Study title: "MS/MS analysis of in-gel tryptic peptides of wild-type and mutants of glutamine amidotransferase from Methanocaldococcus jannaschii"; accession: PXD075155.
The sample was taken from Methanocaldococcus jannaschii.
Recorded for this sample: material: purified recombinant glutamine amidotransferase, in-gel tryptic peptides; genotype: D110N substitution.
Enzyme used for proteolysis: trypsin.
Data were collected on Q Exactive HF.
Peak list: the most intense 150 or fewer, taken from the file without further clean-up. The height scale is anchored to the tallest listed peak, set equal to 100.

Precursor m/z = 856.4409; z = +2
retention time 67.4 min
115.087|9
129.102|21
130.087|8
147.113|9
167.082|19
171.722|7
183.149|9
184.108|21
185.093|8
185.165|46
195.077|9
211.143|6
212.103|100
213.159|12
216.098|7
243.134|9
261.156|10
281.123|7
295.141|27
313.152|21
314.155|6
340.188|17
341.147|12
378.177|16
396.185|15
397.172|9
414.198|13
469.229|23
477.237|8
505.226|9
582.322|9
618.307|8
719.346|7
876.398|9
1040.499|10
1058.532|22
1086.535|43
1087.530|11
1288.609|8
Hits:
1) IVPNTTPLEEIES[Formyl]NK (probable)
Modifications: formylation on S13 | Formula: C74H122N18O28 | Calculated mass: 1710.8676 Da | Share of listed intensity explained: 48% | Bond coverage: 8 of 14 | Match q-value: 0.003 | Protein match: GMP synthase [glutamine-hydrolyzing] subunit A (guaAA, Q58970) | Location: 28-42 | Neutral mass: 1710.867 Da | Order not shown by the fragments: I1-V2, P3-N4, P7-L8, E12-S13
Explained peaks:
  147.113 y1
  261.156 y2
  505.226 y4
  618.307 y5
  876.398 y7
  1086.535 y9
  1288.609 y11
  213.159 b2
  129.102 y1-H2O
  130.087 y1-NH3
  185.165 a2
  295.141 internal-PNT-H2O
  313.152 internal-PNT
  340.188 internal-PLE
  414.198 internal-PNTT
  469.229 internal-PLEE
  314.155 internal-PNT isotope
  1087.530 y9 isotope